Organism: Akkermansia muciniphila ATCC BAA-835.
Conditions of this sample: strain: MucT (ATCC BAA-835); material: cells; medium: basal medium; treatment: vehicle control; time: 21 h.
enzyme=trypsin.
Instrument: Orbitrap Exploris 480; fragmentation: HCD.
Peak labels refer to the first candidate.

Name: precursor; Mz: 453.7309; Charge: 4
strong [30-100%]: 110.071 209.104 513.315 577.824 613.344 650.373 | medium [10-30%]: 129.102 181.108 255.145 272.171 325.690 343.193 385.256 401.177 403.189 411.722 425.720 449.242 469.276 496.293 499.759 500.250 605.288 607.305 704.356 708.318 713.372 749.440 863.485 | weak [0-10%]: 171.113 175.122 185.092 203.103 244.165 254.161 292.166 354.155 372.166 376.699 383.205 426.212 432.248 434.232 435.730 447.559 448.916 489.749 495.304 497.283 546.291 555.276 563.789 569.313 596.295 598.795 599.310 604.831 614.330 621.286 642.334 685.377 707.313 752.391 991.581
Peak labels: y2 +PR at 272.171, y8++ at 435.730, y9++ +Q at 499.759, y10++ +Q at 563.789, y11++ +S at 607.305, b3 +RDE at 401.177, b4 +V at 500.250, b5 +V at 599.310, y2-H2O at 254.161, y2-NH3 at 255.145, y10-NH3++ at 555.276, y11-NH3++ at 598.795
Possible identities:
  RDEVVSQQNSRPSGPR [very likely, 90%]
Modifications: none | Chemical formula: C72H122N28O27 | Monoisotopic mass: 1810.9034 Da | Precursor mass error: -4.9 ppm | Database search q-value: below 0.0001 | From protein: Small ribosomal subunit protein uS3 (rpsC, B2UMT3) | Position in protein: 207-222 | Organism: Akkermansia muciniphila | Order not shown by the fragments: R1-E3, N9-G14, P15-R16